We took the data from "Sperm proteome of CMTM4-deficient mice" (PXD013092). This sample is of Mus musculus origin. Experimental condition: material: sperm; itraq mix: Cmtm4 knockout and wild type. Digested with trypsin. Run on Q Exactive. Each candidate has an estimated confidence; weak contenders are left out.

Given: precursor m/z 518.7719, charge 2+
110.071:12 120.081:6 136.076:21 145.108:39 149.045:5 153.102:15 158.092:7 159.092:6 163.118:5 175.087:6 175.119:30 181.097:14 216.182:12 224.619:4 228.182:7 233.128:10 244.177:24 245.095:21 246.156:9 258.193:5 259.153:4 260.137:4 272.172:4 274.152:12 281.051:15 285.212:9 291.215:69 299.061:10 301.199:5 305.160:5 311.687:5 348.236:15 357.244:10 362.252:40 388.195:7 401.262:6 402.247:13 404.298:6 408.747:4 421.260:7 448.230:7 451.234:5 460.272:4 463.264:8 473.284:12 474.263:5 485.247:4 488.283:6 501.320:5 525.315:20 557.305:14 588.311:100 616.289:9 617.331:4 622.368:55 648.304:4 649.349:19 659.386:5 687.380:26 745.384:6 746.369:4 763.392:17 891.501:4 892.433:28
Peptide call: (+144.10)-ENPMVFR (prob. 99%)
Molecular formula: C43[13C]3H73N12[15N]O12S; Theoretical neutral mass: 1035.5293 Da; Precursor error: -0.1 ppm; From protein: Sperm-associated antigen 17 (Spag17, Q5S003); Organism: Mus musculus; Neutral mass: 1035.529 Da
Assignments:
120.081 imm F
145.108 tag ion
158.092 y1-NH3+
175.119 y1+
246.156 a1+
274.152 b1+
305.160 y2-NH3+
388.195 b2+
421.260 y3+
485.247 b3+
616.289 b4+
649.349 y5+
746.369 y6-NH3+
763.392 y6+